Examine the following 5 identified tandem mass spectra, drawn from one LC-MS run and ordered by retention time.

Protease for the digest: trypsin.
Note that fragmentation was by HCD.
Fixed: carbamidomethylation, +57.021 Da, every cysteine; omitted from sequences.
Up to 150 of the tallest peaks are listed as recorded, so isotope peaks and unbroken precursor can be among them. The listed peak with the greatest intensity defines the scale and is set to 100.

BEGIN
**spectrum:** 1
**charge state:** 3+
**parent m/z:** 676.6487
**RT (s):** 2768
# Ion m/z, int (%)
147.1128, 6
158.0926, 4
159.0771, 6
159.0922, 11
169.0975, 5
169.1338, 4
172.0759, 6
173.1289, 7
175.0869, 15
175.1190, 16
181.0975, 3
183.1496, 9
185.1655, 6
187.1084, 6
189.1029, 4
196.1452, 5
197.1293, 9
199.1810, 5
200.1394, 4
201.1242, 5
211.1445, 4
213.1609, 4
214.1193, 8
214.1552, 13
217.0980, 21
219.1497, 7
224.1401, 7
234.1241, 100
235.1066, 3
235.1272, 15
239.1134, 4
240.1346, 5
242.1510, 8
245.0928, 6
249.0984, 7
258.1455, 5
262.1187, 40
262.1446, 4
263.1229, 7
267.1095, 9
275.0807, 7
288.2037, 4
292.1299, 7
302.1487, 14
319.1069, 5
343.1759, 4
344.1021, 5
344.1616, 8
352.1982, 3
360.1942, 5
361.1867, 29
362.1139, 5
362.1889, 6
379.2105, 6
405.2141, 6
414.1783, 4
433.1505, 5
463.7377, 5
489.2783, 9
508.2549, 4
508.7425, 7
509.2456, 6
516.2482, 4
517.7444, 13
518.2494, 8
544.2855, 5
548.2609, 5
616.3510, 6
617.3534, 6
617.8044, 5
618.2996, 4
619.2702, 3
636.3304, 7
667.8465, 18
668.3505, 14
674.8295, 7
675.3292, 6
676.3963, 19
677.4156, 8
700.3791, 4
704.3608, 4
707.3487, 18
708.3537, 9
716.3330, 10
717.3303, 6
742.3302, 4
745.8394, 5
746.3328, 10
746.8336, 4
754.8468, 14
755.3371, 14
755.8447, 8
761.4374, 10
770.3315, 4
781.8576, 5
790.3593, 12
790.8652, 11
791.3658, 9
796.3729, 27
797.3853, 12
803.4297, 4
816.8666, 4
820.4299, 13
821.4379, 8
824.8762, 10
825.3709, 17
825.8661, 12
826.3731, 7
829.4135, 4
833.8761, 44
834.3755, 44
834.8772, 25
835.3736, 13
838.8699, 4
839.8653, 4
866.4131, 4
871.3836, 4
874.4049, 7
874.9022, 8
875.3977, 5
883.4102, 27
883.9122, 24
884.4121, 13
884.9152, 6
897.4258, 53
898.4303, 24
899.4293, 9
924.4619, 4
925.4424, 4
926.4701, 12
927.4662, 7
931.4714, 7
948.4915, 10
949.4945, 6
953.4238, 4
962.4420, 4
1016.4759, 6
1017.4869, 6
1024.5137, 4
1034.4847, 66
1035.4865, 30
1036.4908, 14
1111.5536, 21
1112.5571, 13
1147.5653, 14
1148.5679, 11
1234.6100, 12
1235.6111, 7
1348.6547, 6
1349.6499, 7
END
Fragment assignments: a2 = 234.12 | y8 = 1034.48 | y7 = 897.43 | y14(2+)+i = 834.38 | y14(2+) = 833.88 | b2 = 262.12 | y8+i = 1035.49 | b3 = 361.19 | y15(2+) = 883.41 | y6 = 796.37 | y14(2+)+2i = 834.88 | y7+i = 898.43 | y15(2+)+i = 883.91 | internal-FS-18 = 217.10 | y14-18(2+)+i = 825.37 | y1 = 175.12 | a2+i = 235.13 | y9 = 1147.57 | y8+2i = 1036.49 | y12(2+) = 754.85 | y15(2+)+2i = 884.41 | y14(2+)+3i = 835.37 | y8(2+) = 517.74 | y10 = 1234.61 | y13(2+) = 790.36 | y14-18(2+)+2i = 825.87 | y13(2+)+i = 790.87 | y9+i = 1148.57 | y14-18(2+) = 824.88 | y12-17(2+) = 746.33 | y7+2i = 899.43 | y13(2+)+2i = 791.37 | y4 = 489.28 | y15-17(2+) = 874.90 | y8(2+)+i = 518.25 | b3-17 = 344.16 | b2+i = 263.12 | y14-18(2+)+3i = 826.37 | y11(2+) = 674.83 | internal-SL-28 = 173.13 | y10+i = 1235.61 | y11+i = 1349.65 | internal-CN = 275.08 | y8-18(2+) = 508.74 | y15-18(2+) = 874.40 | b3+i = 362.19 | y15(2+)+3i = 884.92 | y8-18 = 1016.48 | y11(2+)+i = 675.33 | internal-VS = 187.11 | internal-SA = 159.08 | internal-FVSA = 405.21 | y8-18(2+)+i = 509.25 | y8-18+i = 1017.49 | b2-17 = 245.09 | y11 = 1348.65 | internal-CNS = 362.11 | internal-SACN = 433.15 | internal-VSA-18 = 240.13 | internal-CNS-18 = 344.10 | y15-17(2+)+i = 875.40 | y10(2+) = 617.80 | internal-SAC = 319.11 | internal-VS-18 = 169.10 | internal-VSA = 258.15 | internal-SL = 201.12 | y12-18(2+) = 745.84 | y12-17(2+)+i = 746.83 | b3-18 = 343.18 | y1-17 = 158.09 | y2 = 288.20 | internal-HT = 239.11 | internal-FS = 235.11 | internal-LHT = 352.20
Peptide: NFVSACNSLHTCFSNIR isolated at M+1 99%
Mods: only the fixed ones
Molecular formula: C85H131N27O27S2
Theoretical neutral mass: 2025.9149 Da
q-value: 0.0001
Stretches of unproven order: N1-F2, C12-F13, S14-N15

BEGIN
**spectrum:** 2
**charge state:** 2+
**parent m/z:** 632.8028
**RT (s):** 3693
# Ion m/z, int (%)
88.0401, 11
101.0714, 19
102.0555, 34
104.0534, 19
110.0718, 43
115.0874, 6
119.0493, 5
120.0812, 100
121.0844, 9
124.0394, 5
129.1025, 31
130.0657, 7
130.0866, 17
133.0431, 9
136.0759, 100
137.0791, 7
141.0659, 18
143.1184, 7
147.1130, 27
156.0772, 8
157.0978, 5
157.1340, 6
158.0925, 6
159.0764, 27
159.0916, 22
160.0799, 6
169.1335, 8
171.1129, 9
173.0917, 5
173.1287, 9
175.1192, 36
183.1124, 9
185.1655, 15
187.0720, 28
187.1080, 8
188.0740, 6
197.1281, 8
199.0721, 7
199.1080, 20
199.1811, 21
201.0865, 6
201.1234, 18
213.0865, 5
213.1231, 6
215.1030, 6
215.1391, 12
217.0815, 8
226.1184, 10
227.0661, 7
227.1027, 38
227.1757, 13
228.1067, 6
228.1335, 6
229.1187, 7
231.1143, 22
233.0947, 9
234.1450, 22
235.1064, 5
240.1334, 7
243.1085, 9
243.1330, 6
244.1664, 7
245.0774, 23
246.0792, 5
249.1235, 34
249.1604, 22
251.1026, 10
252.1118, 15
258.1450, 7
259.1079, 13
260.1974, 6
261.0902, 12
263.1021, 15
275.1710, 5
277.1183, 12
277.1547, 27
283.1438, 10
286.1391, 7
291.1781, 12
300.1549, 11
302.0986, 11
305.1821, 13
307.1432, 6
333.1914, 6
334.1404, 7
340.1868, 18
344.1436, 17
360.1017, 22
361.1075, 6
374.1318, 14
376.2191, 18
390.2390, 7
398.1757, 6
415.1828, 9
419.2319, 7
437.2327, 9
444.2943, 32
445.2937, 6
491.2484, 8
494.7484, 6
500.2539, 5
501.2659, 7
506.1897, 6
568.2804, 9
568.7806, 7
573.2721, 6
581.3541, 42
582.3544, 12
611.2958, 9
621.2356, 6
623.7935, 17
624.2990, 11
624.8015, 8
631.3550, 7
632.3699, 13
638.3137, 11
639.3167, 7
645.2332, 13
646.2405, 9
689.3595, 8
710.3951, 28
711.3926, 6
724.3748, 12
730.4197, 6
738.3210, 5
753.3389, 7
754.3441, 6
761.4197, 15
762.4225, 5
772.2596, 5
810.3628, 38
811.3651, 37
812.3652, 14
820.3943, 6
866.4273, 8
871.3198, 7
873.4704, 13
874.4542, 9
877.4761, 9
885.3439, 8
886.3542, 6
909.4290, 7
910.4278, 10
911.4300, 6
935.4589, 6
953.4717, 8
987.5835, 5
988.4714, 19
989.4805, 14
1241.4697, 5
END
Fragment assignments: F immonium = 120.08 | Y immonium = 136.08 | H immonium = 110.07 | y5 = 581.35 | y1 = 175.12 | a2 = 249.12 | a1 = 102.06 | y4 = 444.29 | y6 = 710.40 | precursor-18(2+) = 623.79 | b3-18 = 374.13 | b2-18 = 259.11 | b2 = 277.12 | y5+i = 582.35 | y5(2+) = 291.18 | precursor-18(2+)+i = 624.30 | D immonium = 88.04 | F immonium+i = 121.08 | y7(2+) = 437.23 | y9(2+) = 568.28 | precursor-18(2+)+2i = 624.80 | Y immonium+i = 137.08 | y9(2+)+i = 568.78 | y8(2+) = 494.75 | y1-17 = 158.09 | y4+i = 445.29 | y6+i = 711.39
Peptide: EFDYEHGLVR 99%
Mods: none
Molecular formula: C57H81N15O18
Theoretical neutral mass: 1263.5884 Da
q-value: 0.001
Stretches of unproven order: G7-V9

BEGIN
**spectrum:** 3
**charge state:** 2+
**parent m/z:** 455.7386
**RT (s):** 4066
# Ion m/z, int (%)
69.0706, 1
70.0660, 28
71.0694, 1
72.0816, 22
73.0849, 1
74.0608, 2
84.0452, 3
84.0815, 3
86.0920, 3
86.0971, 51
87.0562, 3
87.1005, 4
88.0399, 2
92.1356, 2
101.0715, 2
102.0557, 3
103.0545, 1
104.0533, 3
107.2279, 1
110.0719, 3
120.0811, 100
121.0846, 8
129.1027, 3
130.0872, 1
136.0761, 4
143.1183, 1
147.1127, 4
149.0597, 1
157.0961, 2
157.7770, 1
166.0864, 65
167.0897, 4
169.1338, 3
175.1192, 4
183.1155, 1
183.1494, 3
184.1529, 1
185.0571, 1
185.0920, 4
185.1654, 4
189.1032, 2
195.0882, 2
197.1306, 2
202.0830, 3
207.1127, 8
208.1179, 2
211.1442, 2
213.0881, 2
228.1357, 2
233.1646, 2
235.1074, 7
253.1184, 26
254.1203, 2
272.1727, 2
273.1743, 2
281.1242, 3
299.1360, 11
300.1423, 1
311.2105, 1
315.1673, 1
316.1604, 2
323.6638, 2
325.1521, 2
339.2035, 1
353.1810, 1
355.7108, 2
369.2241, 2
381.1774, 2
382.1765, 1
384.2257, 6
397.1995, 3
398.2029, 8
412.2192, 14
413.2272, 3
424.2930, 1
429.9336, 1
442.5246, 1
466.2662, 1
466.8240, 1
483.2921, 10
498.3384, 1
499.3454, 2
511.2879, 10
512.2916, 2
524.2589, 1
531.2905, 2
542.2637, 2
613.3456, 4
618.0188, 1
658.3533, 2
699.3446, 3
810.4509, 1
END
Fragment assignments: F immonium = 120.08 | y1 = 166.09 | L/I immonium = 86.10 | P immonium = 70.07 | y2 = 253.12 | V immonium = 72.08 | internal-PSNL = 412.22 | internal-PSN = 299.14 | b5 = 511.29 | a5 = 483.29 | b4 = 398.20 | F immonium+i = 121.08 | y2-18 = 235.11 | y1+i = 167.09 | L/I immonium+i = 87.10 | internal-PS = 185.09 | internal-PSN-18 = 281.12 | internal-SN = 202.08 | a2 = 169.13 | N immonium = 87.06 | b2 = 197.13 | y2+i = 254.12 | b5+i = 512.29 | internal-PS-28 = 157.10 | internal-NL = 228.14 | b6 = 658.35 | b4-17 = 381.18 | internal-SNL = 315.17 | internal-PSN+i = 300.14 | P immonium+i = 71.07 | V immonium+i = 73.08 | y3-18 = 382.18
Peptide: VPSNLFSF 95%
Mods: none
Molecular formula: C44H63N9O12
Theoretical neutral mass: 909.4596 Da
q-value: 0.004
Stretches of unproven order: V1-P2, S3-N4

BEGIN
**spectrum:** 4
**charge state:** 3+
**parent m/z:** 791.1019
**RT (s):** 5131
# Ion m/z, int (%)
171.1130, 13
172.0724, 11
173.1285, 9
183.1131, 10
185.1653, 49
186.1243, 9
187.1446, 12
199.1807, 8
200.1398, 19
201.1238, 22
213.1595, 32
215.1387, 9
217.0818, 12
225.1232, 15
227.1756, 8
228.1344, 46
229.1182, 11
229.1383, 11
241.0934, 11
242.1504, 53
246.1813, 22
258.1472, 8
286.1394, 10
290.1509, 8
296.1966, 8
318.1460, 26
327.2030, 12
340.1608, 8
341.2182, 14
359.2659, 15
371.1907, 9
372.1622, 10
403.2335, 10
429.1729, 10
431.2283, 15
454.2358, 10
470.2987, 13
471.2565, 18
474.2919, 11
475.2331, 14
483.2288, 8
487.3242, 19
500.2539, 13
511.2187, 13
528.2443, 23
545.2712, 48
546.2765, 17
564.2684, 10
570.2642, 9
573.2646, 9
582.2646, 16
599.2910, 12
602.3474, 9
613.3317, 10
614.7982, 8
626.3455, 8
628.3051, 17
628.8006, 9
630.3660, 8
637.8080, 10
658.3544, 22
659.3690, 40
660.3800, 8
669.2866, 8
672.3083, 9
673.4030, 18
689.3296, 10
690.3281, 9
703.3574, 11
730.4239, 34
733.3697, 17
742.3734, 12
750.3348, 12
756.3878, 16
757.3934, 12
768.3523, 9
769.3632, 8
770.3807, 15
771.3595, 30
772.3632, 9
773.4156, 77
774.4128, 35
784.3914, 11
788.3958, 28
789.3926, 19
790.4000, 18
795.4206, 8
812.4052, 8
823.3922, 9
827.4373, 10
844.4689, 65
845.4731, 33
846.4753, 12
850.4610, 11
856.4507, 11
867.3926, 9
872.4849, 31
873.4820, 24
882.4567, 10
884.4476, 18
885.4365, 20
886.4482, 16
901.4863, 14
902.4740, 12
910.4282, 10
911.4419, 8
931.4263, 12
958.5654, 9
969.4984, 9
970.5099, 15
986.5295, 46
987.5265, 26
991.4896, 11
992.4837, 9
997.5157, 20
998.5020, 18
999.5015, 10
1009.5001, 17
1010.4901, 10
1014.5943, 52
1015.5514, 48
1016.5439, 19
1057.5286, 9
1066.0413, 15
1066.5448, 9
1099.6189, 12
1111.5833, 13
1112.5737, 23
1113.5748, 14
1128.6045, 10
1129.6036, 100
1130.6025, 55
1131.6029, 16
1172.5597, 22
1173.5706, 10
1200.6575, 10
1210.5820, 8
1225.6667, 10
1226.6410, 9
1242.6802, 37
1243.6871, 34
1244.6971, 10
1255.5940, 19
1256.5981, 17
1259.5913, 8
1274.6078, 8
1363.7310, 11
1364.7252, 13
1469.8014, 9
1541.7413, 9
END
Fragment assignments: y10 = 1129.60 | y7 = 844.47 | y10+i = 1130.60 | a2 = 185.17 | internal-PGYIN = 545.27 | y11 = 1242.68 | y11+i = 1243.69 | y6 = 730.42 | y7+i = 845.47 | b2 = 213.16 | b8 = 788.40 | internal-PGY = 318.15 | a9 = 873.48 | y10-17 = 1112.57 | y2 = 246.18 | internal-PGYINI = 658.35 | b10-18 = 997.52 | y4 = 487.32 | b8+i = 789.39 | y5 = 673.40 | b10-17 = 998.50 | b8+2i = 790.40 | b5 = 471.26 | b9-17 = 884.45 | internal-PGYIN+i = 546.28 | y10+2i = 1131.60 | y3 = 359.27 | internal-PGYI = 431.23 | b8-18 = 770.38 | internal-INI = 341.22 | y10-17+i = 1113.57 | b9 = 901.49 | b11-17 = 1111.58 | y4-17 = 470.30 | y7+2i = 846.48 | b3 = 327.20 | y11-17 = 1225.67 | b11 = 1128.60 | y11+2i = 1244.70 | b10-17+i = 999.50 | y11-17(2+) = 613.33 | y7-17 = 827.44 | internal-LDG = 286.14 | y13 = 1469.80
Peptide: VLNGSPGYINILDGLNGWQLVK isolated at M+1 99%
Mods: none
Molecular formula: C109H172N28O31
Theoretical neutral mass: 2369.2743 Da
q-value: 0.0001
Stretches of unproven order: V1-L2, G4-S5, P6-Y8, N10-I11, D13-L15, V21-K22

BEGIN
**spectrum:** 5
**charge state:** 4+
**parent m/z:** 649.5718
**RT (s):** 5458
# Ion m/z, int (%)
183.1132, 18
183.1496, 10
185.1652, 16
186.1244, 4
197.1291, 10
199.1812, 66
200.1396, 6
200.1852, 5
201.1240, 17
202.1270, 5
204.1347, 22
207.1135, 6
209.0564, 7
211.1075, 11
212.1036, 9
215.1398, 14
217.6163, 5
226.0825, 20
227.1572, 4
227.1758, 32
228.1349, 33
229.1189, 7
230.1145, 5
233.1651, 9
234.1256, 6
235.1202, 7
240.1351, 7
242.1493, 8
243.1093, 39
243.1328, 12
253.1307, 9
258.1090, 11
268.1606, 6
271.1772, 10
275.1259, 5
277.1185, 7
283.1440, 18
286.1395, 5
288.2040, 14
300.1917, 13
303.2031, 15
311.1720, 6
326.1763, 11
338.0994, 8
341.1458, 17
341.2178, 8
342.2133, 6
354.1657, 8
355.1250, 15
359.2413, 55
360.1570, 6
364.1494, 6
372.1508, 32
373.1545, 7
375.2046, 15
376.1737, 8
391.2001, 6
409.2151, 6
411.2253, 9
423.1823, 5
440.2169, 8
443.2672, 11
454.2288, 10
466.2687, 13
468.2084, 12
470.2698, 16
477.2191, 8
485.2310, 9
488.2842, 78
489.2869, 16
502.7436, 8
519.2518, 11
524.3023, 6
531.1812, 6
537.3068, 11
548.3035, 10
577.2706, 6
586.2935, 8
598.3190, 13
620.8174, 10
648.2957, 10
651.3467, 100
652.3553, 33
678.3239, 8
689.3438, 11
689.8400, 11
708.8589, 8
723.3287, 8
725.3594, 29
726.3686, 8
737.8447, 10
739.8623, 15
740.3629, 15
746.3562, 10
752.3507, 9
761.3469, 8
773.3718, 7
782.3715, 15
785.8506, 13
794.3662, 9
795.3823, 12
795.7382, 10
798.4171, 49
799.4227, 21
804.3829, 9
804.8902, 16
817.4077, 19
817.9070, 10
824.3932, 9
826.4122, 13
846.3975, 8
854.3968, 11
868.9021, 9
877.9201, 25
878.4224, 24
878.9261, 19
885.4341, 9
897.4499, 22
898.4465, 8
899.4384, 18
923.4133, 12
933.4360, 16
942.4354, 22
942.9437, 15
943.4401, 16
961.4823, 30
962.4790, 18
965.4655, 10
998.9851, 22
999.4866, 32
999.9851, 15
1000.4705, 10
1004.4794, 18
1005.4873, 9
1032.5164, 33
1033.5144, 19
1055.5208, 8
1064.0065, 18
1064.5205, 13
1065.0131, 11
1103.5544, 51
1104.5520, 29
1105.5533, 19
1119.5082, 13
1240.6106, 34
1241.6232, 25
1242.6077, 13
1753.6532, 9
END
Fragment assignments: y5 = 651.35 | y4 = 488.28 | a2 = 199.18 | y3 = 359.24 | y9 = 1103.55 | y6 = 798.42 | internal-NQ = 243.11 | y10 = 1240.61 | y8 = 1032.52 | y5+i = 652.36 | internal-LN = 228.13 | y16(2+)+i = 999.49 | internal-NQE = 372.15 | b2 = 227.18 | y7 = 961.48 | y9+i = 1104.55 | y10+i = 1241.62 | y14(2+) = 877.92 | y14(2+)+i = 878.42 | y16(2+) = 998.99 | y15(2+) = 942.44 | y6+i = 799.42 | y8+i = 1033.51 | y14(2+)+2i = 878.93 | y9+2i = 1105.55 | b14(2+) = 817.41 | y7+i = 962.48 | y4-18 = 470.27 | y15-18(2+) = 933.44 | y15(2+)+2i = 943.44 | y4+i = 489.29 | y13(2+)+i = 804.89 | y12(2+) = 739.86 | y16(2+)+2i = 999.99 | y15(2+)+i = 942.94 | y12(2+)+i = 740.36 | y2 = 288.20 | internal-EL-28 = 215.14 | b5 = 598.32 | y13-18(2+) = 795.38 | internal-EL = 243.13 | y11(2+) = 689.34 | internal-QE = 258.11 | y11(2+)+i = 689.84 | y5(2+) = 326.18 | b12(2+) = 746.36 | b14(2+)+i = 817.91 | y2-17 = 271.18 | b12-17(2+) = 737.84 | y10(2+) = 620.82 | y13(2+) = 804.38 | y14-18(2+) = 868.90 | b3 = 341.22 | internal-THH = 376.17 | b13-17(2+) = 773.37 | internal-NQE+i = 373.15 | internal-EF = 277.12 | y6-17(2+) = 391.20 | y3-17 = 342.21 | internal-YEA = 364.15 | internal-LN-28 = 200.14 | internal-QE-28 = 230.11 | internal-HH = 275.13 | a2+i = 200.19
Peptide: LLNQELEFETHHAAYFYEAIR isolated at M+1 85%
Mods: none
Molecular formula: C120H172N30O35
Theoretical neutral mass: 2593.2601 Da
Stretches of unproven order: Q4-E5, I20-R21